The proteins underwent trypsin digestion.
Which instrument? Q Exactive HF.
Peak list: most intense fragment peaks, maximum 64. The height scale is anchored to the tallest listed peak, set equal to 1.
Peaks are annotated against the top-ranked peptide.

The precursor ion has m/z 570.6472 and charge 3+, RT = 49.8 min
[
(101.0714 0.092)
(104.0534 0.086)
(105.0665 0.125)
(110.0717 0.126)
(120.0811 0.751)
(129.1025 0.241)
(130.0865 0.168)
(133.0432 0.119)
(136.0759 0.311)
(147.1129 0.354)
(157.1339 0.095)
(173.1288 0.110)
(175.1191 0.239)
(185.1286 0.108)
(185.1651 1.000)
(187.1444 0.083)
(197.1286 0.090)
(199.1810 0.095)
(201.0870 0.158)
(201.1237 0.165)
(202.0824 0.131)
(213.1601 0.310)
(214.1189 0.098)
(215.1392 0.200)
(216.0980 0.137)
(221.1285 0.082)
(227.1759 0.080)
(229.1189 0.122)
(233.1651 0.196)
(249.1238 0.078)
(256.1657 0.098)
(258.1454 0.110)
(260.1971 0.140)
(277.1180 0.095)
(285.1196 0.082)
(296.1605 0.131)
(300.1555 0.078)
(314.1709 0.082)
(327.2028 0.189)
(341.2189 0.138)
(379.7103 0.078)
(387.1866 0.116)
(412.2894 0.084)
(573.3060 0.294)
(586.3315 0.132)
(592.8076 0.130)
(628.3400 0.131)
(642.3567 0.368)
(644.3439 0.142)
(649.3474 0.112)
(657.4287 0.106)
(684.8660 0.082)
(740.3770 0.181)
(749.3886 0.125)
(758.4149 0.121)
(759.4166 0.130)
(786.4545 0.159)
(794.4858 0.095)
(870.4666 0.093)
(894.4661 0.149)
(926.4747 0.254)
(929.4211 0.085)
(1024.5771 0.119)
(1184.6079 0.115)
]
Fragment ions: y1 = 147.1129, y2 = 260.1971, y3++ = 187.1444, y6 = 657.4287, y7 = 794.4858, y9 = 1024.5771, y10 = 1184.6079, y10++ = 592.8076, y11++ = 649.3474, y12++ = 684.8660, y13++ = 749.3886, b2 = 213.1601, y1-H2O = 129.1025, y1-NH3 = 130.0865, y13-H2O++ = 740.3770, a2 = 185.1651, int. EAL-H2O = 296.1605, int. VEA = 300.1555, int. EAL = 314.1709, int. INL = 341.2189, H immonium = 110.0717, C(cam) immonium = 133.0432
Candidate peptides:
* LVEALC[Carbamidomethyl]TEHGINLLK - firm
Mods: carbamidomethylation on C6
Molecular formula: C75H128N20O23S
Monoisotopic mass: 1708.9182 Da
Explained intensity: 38%
Stretches of unproven order: L1-V2, T7-E8, G10-N12